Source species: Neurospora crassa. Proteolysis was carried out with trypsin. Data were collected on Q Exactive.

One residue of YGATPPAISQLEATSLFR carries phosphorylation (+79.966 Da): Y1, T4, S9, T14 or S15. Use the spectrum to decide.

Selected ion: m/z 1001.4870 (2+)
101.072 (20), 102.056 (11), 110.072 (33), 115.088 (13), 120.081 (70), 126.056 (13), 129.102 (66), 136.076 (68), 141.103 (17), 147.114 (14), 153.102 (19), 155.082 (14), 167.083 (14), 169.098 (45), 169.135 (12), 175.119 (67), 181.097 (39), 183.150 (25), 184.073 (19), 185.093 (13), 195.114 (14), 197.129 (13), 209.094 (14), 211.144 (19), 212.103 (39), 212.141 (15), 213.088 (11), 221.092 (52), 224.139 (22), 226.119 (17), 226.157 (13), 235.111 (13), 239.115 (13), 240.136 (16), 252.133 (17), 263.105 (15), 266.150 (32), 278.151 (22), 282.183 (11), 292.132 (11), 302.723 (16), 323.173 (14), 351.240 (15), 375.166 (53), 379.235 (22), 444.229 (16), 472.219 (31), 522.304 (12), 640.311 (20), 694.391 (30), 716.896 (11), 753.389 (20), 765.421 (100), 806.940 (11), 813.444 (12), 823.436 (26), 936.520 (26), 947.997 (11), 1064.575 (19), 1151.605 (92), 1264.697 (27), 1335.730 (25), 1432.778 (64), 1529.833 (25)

The site is T4, and the peptide is written YGAT(ph)PPAISQLEATSLFR. Checked against b2 at 221.092 and b3 at 292.132: T4 fits, no fit for Y1. A modification at T4 accounts for y14(2+) at 765.421, y10 at 1151.605 and y13 at 1432.778, whereas one at S9 does not. Looking at y14(2+) at 765.421, y10 at 1151.605 and y13 at 1432.778, the match is with T4, not with T14.

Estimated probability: 0.99
Fragment ions:
m/z 765.421: y14(2+)
m/z 1151.605: y10
m/z 120.081: immonium F
m/z 136.076: immonium Y
m/z 175.119: y1
m/z 1432.778: y13
m/z 375.166: b4-H3PO4
m/z 221.092: b2
m/z 169.098: internal PA
m/z 266.150: internal PPA
m/z 472.219: b5-H3PO4
m/z 694.391: y6
m/z 1264.697: y11
m/z 823.436: y7
m/z 936.520: y8
m/z 1529.833: y14
m/z 1335.730: y12
m/z 379.235: internal PPAI
m/z 753.389: b8-H3PO4
m/z 640.311: b7-H3PO4
m/z 101.072: immonium Q
m/z 1064.575: y9
m/z 141.103: internal PA-CO
m/z 195.114: internal PP
m/z 522.304: y4
m/z 806.940: y15-H3PO4(2+)
m/z 292.132: b3
m/z 282.183: internal PAI
m/z 102.056: immonium E
m/z 716.896: y13(2+)